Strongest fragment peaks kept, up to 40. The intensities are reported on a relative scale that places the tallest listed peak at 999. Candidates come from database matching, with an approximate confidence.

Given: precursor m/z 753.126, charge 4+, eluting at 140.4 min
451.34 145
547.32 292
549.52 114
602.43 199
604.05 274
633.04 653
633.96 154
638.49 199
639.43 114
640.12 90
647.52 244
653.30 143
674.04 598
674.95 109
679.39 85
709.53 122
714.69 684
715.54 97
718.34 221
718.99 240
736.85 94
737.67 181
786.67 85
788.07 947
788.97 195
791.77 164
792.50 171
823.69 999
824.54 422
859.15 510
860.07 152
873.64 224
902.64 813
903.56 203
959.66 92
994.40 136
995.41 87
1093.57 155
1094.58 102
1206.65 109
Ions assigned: 451.34 is y1 +K[TMTpro]; 633.04 is y8^2; 714.69 is y9^2 +Y; 788.07 is y10^2 +M[Oxidation]; 823.69 is y11^2 +A; 859.15 is y12^2 +A; 902.64 is y13^2 +S; 786.67 is y18^3; 653.30 is b6; 994.40 is b9 +PED; 1093.57 is b10 +V; 547.32 is b10^2; 604.05 is b11^2 +L; 647.52 is b12^2 +S; 791.77 is b15^2 +AAM[Oxidation]; 873.64 is b16^2 +Y; 638.49 is b12-H2O^2; 674.04 is b13-H2O^2; 709.53 is b14-H2O^2; 718.34 is b14^2 or y3-NH3; 1206.65 is b11 or b22^2; 995.41 is b9 isotope; 1094.58 is b10 isotope
Peptide: HGEEVTPEDVLSAAM[Oxidation]YPDVFAHFK[TMTpro]
How sure: 90%
Modified residues: oxidation on M15 and a TMTpro tag on K24
Molecular formula: C130[13C]7H202N30[15N]2O42S
Calculated mass: 3008.4551 Da
Explained intensity: 74%
Bonds covered: 10 of 23
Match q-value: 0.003
Source protein: Pyruvate carboxylase, mitochondrial (PC, P11498)
Residues: 998-1021
Protein's organism: Homo sapiens
Precursor neutral mass: 3008.475 Da
Order not fixed by the main ion series: H1-T6, P7-D9, P17-F23

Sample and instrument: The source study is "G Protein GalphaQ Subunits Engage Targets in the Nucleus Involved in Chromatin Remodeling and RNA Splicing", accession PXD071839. The sample was obtained from Homo sapiens. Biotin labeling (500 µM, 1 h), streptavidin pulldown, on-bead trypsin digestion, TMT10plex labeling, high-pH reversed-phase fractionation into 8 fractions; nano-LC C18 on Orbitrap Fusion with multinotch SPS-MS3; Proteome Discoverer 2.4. Sample details: strain: HEK293A; material: cells; extract: streptavidin pulldown of biotinylated proteins; multiplexed conditions: Galphaq(Q209L)-TurboID, Galphaq(wild type)-TurboID, TurboID-CaaX control. Digested with trypsin. For these measurements the instrument was Orbitrap Fusion and fragmentation was done by CID. Fragment tolerance: 0.5 m/z.